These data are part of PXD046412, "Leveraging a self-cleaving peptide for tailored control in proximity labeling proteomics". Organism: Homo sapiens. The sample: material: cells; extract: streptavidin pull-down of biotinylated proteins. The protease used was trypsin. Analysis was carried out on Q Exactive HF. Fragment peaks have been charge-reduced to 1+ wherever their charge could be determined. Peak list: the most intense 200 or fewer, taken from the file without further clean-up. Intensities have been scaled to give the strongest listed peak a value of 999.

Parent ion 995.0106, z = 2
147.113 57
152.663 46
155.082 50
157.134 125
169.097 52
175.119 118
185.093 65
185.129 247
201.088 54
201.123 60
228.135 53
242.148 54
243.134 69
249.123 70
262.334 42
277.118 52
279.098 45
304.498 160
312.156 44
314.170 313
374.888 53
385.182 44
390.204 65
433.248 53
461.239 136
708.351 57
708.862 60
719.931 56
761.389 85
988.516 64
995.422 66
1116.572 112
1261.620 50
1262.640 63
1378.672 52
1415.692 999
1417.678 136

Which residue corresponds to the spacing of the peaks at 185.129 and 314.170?
Spacing 129.041 -> glutamate (E), residue mass 129.043.

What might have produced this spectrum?
ALEFIPSDQQVINEMVR (99%)

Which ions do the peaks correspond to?
1415.692 [y12], 314.170 [b3], 185.129 [b2], 461.239 [b4], 157.134 [a2], 175.119 [y1], 1116.572 [y9], 761.389 [y6], 249.123 [int. EF-28], 243.134 [int. LE], 390.204 [int. LEF], 185.093 [int. PS], 988.516 [y8], 708.351 [y12^2], 228.135 [int. QV], 277.118 [int. EF]

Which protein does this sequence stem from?
Isoform 2 of Pumilio homolog 1 (PUM1, Q14671-2), residues 915 to 931.